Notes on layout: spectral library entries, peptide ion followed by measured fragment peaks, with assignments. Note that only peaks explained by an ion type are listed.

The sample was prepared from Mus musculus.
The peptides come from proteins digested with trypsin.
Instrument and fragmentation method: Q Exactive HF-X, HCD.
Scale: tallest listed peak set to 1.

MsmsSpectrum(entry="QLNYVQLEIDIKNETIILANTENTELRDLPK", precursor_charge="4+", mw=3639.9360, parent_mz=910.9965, peaks=[
    (101.071,0.09,"a1"),
    (129.102,0.23,"y1-H2O"),
    (136.076,0.13,"imm. Y"),
    (147.113,0.06,"y1"),
    (214.155,0.50,"a2"),
    (224.140,0.08,"b2-H2O"),
    (225.124,0.12,"b2-NH3"),
    (228.135,0.07,"LN internal"),
    (242.150,0.25,"b2"),
    (244.165,0.44,"y2"),
    (250.119,0.06,"NY-CO internal"),
    (278.115,0.06,"NY internal"),
    (338.182,0.06,"b3-H2O"),
    (339.166,0.47,"b3-NH3"),
    (356.192,0.07,"b3"),
    (357.250,0.15,"y3"),
    (391.197,0.06,"LNY internal"),
    (502.230,0.33,"b4-NH3"),
    (519.255,0.08,"b4"),
    (600.312,0.07,"b5-H2O"),
    (601.301,0.19,"b5-NH3"),
    (618.326,0.07,"b5"),
    (715.377,0.07,"y12²⁺"),
    (741.466,0.06,"y6"),
    (750.887,0.11,"y13²⁺"),
    (771.421,0.08,"y20³⁺"),
    (807.428,0.09,"y14²⁺"),
    (807.930,0.11,"y14²⁺ iso1"),
    (809.112,0.12,"y21³⁺"),
    (841.451,0.07,"b7-H2O"),
    (842.443,0.07,"b7-NH3"),
    (847.467,0.07,"y22³⁺"),
    (863.963,0.10,"y15²⁺"),
    (864.464,0.14,"y15²⁺ iso1"),
    (885.158,0.09,"y23³⁺"),
    (906.489,0.39,"parent-H2O⁴⁺"),
    (906.739,0.69,"parent-NH3⁴⁺"),
    (906.989,1.00,"parent-NH3⁴⁺ iso1"),
    (920.507,0.07,"y16²⁺"),
    (928.163,0.11,"y24³⁺"),
    (965.855,0.22,"y25³⁺"),
    (971.047,0.06,"y17²⁺"),
    (1008.541,0.21,"y26³⁺"),
    (1035.549,0.08,"y18²⁺"),
    (1041.574,0.30,"y27³⁺"),
    (1084.570,0.07,"b9-NH3"),
    (1085.604,0.07,"y9"),
    (1092.578,0.27,"y19²⁺"),
    (1095.907,0.08,"y28³⁺"),
    (1133.934,0.22,"y29³⁺"),
    (1156.639,0.19,"y20²⁺"),
    (1198.615,0.10,"b10-H2O"),
    (1213.153,0.06,"y21²⁺"),
    (1270.678,0.08,"y22²⁺"),
    (1311.681,0.10,"b11-H2O"),
    (1318.707,0.06,"y23-NH3²⁺"),
    (1391.723,0.09,"y24²⁺"),
    (1429.729,0.08,"y12")
])
Probability: 0.99

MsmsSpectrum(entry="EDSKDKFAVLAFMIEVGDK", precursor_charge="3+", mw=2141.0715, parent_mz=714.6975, peaks=[
    (102.055,0.17,"a1"),
    (104.053,0.19,"imm. M"),
    (120.081,1.00,"imm. F"),
    (129.103,0.63,"y1-H2O"),
    (130.086,0.08,"y1-NH3"),
    (147.113,0.21,"y1"),
    (227.066,0.10,"b2-H2O"),
    (245.075,0.10,"b2"),
    (286.141,0.09,"EVG internal"),
    (319.162,0.16,"y3"),
    (399.223,0.15,"IEVG internal"),
    (418.230,0.23,"y4"),
    (452.218,0.08,"b8-H2O²⁺"),
    (501.750,0.12,"b9-H2O²⁺"),
    (547.270,0.23,"y5"),
    (558.295,0.07,"b10-H2O²⁺"),
    (660.357,0.35,"y6"),
    (791.397,0.44,"y7"),
    (938.466,0.65,"y8"),
    (1009.504,0.44,"y9"),
    (1020.505,0.10,"b9"),
    (1122.577,0.19,"y10")
])
Probability: 0.99